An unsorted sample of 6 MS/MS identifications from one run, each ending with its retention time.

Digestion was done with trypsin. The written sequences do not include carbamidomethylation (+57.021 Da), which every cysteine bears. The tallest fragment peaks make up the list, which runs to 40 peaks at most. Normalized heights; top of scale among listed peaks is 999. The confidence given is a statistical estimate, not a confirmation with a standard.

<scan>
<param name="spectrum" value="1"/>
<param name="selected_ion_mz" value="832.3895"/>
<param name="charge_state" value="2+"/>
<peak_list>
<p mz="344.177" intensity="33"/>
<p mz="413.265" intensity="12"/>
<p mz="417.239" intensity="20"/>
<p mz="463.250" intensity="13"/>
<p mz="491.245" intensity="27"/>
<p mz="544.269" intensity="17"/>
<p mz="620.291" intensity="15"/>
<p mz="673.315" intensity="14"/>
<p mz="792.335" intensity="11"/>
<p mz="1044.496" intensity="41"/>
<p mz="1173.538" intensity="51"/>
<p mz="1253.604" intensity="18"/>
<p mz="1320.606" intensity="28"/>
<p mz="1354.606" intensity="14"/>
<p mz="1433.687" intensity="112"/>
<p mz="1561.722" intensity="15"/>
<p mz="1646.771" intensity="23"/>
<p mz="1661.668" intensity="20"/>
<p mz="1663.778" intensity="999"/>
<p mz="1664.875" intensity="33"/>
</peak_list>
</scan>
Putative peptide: TELFEGDAKEYAYK
Certainty: 99%
Peak assignments:
344.177 → b3
463.250 → a4
491.245 → b4
544.269 → y4
620.291 → b5
673.315 → y5
792.335 → b7
1044.496 → y9
1173.538 → y10
1320.606 → y11
1354.606 → b12
1433.687 → y12
1663.778 → precursor
Elution time: 31.8 minutes

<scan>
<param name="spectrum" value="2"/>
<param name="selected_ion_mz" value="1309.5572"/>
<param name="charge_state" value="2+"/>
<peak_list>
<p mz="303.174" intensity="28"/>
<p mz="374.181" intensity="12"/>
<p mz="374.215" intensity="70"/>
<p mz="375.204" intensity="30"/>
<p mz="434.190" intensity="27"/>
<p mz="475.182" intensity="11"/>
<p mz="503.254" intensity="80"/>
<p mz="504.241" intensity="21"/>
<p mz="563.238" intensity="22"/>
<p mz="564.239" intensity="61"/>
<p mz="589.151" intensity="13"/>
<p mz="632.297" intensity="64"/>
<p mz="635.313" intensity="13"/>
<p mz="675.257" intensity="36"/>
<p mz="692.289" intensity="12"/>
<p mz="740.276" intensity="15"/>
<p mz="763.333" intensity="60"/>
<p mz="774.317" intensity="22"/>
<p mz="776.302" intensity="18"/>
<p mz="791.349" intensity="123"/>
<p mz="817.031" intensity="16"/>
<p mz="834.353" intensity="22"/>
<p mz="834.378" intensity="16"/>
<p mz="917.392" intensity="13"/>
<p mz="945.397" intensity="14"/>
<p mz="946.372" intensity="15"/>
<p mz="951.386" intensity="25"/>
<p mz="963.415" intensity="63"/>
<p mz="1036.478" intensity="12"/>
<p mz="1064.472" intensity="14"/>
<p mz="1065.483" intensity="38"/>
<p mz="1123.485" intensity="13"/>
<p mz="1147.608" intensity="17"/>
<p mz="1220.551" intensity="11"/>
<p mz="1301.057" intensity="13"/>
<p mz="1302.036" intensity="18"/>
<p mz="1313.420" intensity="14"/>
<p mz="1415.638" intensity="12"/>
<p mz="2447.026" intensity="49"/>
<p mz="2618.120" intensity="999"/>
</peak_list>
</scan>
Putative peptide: ATNFEEVCLGYNQEEAMEEAQR
Certainty: 99%
Peak assignments:
303.174 → y2
374.215 → y3
503.254 → y4
563.238 → b5
632.297 → y5
675.257 → b6-NH3
692.289 → b6
763.333 → y6
774.317 → b7-NH3
791.349 → b7
834.378 → y7
945.397 → y8-H2O
946.372 → y8-NH3
951.386 → b8
963.415 → y8
1036.478 → a9
1064.472 → b9
1301.057 → precursor-NH3++
Elution time: 54.8 minutes

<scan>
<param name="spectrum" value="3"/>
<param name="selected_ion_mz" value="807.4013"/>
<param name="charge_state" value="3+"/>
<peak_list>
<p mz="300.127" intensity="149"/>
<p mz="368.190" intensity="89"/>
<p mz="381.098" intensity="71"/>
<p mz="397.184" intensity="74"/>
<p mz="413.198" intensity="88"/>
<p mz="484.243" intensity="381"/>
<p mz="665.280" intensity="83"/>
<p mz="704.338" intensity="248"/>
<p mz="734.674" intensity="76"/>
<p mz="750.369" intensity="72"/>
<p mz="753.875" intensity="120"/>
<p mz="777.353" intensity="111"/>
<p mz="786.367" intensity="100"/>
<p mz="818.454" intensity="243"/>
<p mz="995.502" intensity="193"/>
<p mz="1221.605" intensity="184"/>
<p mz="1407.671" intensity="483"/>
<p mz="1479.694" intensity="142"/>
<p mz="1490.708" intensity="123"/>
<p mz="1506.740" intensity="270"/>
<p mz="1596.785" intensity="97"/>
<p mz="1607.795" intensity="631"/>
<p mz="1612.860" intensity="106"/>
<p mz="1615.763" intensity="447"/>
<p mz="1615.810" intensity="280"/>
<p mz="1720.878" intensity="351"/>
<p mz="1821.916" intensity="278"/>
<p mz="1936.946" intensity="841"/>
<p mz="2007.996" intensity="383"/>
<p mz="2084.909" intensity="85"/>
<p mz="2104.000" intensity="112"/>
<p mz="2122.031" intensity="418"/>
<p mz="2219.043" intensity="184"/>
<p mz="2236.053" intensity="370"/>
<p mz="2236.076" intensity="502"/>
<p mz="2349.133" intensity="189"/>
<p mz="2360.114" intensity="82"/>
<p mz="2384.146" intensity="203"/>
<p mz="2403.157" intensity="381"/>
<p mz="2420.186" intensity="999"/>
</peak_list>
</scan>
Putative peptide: ALNNADTITVGECSGVTLEEAKK
Certainty: 99%
Peak assignments:
300.127 → internal NNA
484.243 → b5
704.338 → y13++
753.875 → y14++
818.454 → y7
995.502 → b10-H2O
1221.605 → y11
1407.671 → y13
1506.740 → y14
1607.795 → y15
1720.878 → y16
1821.916 → y17
1936.946 → y18
2007.996 → y19
2104.000 → y20-H2O
2122.031 → y20
2219.043 → y21-NH3
2236.076 → y21
2349.133 → y22
2420.186 → precursor
Elution time: 40.4 minutes

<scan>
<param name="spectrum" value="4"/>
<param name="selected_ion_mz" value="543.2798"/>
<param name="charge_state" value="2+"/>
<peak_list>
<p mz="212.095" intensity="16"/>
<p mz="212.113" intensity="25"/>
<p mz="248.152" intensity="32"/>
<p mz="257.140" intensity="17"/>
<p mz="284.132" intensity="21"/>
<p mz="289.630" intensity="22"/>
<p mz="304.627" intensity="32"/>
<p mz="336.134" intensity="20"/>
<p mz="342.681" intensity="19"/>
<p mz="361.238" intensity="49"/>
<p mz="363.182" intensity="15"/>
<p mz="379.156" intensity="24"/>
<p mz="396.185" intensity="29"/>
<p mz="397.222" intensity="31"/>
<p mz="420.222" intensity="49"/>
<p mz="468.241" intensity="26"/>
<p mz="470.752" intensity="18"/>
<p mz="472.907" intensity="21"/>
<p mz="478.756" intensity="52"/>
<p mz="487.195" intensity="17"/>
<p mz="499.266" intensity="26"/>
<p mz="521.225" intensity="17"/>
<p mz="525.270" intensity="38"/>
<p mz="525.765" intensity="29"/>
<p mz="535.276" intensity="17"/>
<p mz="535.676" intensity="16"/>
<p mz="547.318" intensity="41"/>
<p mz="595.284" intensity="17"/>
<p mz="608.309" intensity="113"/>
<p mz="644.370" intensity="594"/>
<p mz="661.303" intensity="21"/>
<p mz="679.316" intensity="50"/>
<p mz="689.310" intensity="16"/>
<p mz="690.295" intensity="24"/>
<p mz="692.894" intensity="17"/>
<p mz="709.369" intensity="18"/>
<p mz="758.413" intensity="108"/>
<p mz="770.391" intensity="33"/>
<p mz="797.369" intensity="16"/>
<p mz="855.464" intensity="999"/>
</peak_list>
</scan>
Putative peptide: ETPNPWITK
Certainty: 99%
Peak assignments:
361.238 → y3
397.222 → internal PWI
478.756 → y8++
521.225 → b5-H2O
547.318 → y4
608.309 → internal PNPWI
644.370 → y5
758.413 → y6
855.464 → y7
Elution time: 25.6 minutes

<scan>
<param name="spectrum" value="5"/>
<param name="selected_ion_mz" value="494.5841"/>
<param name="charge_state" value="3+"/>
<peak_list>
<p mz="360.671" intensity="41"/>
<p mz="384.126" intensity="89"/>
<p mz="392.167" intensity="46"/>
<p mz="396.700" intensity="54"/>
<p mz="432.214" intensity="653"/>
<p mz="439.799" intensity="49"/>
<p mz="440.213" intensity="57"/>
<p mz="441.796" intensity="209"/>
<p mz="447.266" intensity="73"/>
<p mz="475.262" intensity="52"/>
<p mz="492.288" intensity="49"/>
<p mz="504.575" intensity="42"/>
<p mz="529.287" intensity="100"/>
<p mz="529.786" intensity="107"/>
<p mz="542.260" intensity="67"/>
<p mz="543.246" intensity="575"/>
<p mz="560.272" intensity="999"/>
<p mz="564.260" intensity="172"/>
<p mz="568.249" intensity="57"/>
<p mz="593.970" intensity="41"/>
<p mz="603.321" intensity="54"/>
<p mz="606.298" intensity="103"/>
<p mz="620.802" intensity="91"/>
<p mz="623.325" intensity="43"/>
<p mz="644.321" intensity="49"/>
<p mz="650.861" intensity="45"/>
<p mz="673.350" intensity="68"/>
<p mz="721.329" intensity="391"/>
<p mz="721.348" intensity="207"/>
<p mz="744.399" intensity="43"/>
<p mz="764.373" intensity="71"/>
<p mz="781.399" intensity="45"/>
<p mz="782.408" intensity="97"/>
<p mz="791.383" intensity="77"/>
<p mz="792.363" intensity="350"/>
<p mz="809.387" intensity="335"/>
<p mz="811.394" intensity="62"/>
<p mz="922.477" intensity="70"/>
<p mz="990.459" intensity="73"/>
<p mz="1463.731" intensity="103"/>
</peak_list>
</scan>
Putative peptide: QIIHMDAIQAEGR
Certainty: 99%
Peak assignments:
360.671 → b6-H2O++
432.214 → y4
475.262 → b4-NH3
492.288 → b4
542.260 → y5-H2O
543.246 → y5-NH3
560.272 → y5
564.260 → y10++
606.298 → b5-NH3
620.802 → y11++
623.325 → b5
673.350 → y6
721.329 → b6-NH3
744.399 → y7
781.399 → a7
791.383 → b7-H2O
792.363 → b7-NH3
809.387 → b7
922.477 → b8
990.459 → y9
Elution time: 28.8 minutes

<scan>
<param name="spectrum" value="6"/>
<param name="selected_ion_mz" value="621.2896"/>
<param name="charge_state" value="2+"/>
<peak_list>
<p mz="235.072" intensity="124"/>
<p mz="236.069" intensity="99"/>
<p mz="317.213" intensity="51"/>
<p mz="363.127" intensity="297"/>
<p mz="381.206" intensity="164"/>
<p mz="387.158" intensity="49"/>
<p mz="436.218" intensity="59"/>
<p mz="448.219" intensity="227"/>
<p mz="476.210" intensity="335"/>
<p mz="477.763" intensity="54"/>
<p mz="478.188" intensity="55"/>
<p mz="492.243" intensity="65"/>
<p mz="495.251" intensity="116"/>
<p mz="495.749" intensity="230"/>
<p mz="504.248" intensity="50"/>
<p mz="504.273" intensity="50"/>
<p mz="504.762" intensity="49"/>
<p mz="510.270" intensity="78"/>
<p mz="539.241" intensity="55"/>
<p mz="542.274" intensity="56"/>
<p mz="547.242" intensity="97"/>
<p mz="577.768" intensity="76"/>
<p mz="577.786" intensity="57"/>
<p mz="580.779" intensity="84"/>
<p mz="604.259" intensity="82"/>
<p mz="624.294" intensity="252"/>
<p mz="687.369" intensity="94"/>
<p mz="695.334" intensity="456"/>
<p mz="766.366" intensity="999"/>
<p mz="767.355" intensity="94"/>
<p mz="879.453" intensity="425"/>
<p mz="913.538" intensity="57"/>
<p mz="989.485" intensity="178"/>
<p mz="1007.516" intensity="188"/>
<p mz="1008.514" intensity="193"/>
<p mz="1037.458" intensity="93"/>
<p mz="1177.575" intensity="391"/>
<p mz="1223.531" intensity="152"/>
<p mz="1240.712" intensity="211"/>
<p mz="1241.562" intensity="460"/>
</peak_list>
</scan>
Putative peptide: SM[+15.9949]QIAADQYAK
Certainty: 99%
Peak assignments:
235.072 → b2
363.127 → b3
381.206 → y3
448.219 → a4
476.210 → b4
478.188 → internal ADQY
492.243 → y4-NH3
495.251 → y9-H2O++
495.749 → y9-NH3++
504.248 → y9++
547.242 → b5
577.786 → y10++
624.294 → y5
695.334 → y6
766.366 → y7
879.453 → y8
989.485 → y9-H2O
1007.516 → y9
1008.514 → y9 isotope
Elution time: 10.7 minutes